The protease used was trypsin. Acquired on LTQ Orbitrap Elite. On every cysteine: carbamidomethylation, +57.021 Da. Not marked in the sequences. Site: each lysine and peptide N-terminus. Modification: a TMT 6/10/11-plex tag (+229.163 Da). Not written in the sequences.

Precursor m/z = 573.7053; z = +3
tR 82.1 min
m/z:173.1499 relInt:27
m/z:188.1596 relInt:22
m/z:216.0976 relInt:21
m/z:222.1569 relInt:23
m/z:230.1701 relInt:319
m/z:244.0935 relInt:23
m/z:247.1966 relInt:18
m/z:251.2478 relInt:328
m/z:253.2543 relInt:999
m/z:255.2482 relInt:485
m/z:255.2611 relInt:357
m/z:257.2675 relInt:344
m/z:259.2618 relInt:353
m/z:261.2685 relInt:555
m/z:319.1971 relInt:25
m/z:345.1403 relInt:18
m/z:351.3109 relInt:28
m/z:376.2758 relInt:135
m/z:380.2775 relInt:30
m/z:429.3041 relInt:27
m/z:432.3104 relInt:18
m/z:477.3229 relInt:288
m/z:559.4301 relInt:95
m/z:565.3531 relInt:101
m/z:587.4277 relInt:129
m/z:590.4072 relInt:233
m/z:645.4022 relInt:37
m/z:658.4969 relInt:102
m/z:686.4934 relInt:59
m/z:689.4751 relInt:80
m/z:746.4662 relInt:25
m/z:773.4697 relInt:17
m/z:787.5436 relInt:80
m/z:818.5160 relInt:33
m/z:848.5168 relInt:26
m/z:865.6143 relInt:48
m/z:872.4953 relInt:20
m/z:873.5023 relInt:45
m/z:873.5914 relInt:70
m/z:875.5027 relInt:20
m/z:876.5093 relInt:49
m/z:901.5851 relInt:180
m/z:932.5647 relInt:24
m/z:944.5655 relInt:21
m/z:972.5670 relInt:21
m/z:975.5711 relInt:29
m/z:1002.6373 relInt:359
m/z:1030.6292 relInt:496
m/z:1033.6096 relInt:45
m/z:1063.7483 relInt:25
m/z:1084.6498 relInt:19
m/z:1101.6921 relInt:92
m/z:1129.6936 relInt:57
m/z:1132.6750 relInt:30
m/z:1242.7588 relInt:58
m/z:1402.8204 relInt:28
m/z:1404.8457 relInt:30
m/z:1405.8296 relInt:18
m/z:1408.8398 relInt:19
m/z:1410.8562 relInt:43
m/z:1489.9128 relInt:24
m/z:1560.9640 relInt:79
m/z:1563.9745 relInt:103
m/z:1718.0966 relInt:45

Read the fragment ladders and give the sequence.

Since the precursor at m/z 573.7053 has charge 3+, its neutral mass is 1718.094 Da.

y-ion ladder, read starting at the C-terminus, from H2O plus a proton (19.018):
y1 376.2758: +357.2580 = K(+229.16)
y2 477.3229: +101.0471 = T
y3 590.4072: +113.0843 = L/I
y4 689.4751: +99.0679 = V
y5 818.5160: +129.0409 = E
y6 932.5647: +114.0487 = N
y7 1033.6096: +101.0449 = T
y8 1132.6750: +99.0654 = V
From the final y ion to the whole peptide (MH+): 586.43 = K(+229.16) with the terminal +229.16

b ladder from the N-terminus, baseline proton = 1.007:
b1 587.4277: +586.4204 = K(+229.16) with the terminal +229.16
b2 686.4934: +99.0657 = V
b3 787.5436: +101.0502 = T
b4 901.5851: +114.0415 = N
b5 1030.6292: +129.0441 = E
b6 1129.6936: +99.0644 = V
MH+ less water exceeds the last b ion by 571.40, corresponding to an unassigned stretch

The peptide in the match is KVTNEVITK, at 1718.091 Da by calculation. These steps cannot tell L from I.

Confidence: firm, 99%
Fragment annotation: 230.1701 -> tag ion; 345.1403 -> internal-TNE; 376.2758 -> y1+; 477.3229 -> y2+; 559.4301 -> a1+; 565.3531 -> b6++; 587.4277 -> b1+; 590.4072 -> y3+; 658.4969 -> a2+; 686.4934 -> b2+; 689.4751 -> y4+; 787.5436 -> b3+; 818.5160 -> y5+; 873.5914 -> a4+; 901.5851 -> b4+; 932.5647 -> y6+; 1002.6373 -> a5+; 1030.6292 -> b5+; 1033.6096 -> y7+; 1129.6936 -> b6+; 1132.6750 -> y8+